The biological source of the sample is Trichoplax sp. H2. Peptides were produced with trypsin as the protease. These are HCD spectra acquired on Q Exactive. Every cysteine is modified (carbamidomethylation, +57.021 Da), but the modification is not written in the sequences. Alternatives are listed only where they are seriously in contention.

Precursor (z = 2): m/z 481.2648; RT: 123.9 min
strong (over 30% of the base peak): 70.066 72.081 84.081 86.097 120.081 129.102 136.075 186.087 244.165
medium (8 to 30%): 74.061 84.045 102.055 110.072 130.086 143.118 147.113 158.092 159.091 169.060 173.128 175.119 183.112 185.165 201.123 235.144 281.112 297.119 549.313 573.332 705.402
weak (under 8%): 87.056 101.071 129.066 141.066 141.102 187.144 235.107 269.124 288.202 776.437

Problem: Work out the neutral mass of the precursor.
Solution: First m/z − 1.00728, then × 2: 960.515 Da.

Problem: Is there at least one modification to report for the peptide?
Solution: No modifications to list.

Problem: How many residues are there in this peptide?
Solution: 9 residues.

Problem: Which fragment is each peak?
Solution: 175.12 = y1+ | 288.20 = y2+ | 549.31 = y4+ | 705.40 = y6+ | 776.44 = y7+ | 186.09 = b2+ | 169.06 = b2-NH3+ | 297.12 = b4-NH3+ | 158.09 = a2+ | 101.07 = AG-CO internal | 129.07 = AG internal | 72.08 = imm V | 86.10 = imm L/I | 87.06 = imm N | 120.08 = imm F

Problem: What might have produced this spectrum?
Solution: ANAGVFNLR
Est. probability: 99%

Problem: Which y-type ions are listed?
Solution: y1, y2, y4, y6 and y7.

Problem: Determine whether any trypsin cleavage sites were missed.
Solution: None present.

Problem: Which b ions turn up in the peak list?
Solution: b2.

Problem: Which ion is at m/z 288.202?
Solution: Peak at m/z 288.202, assigned y2+: the last 2 residues (LR), charge 1+.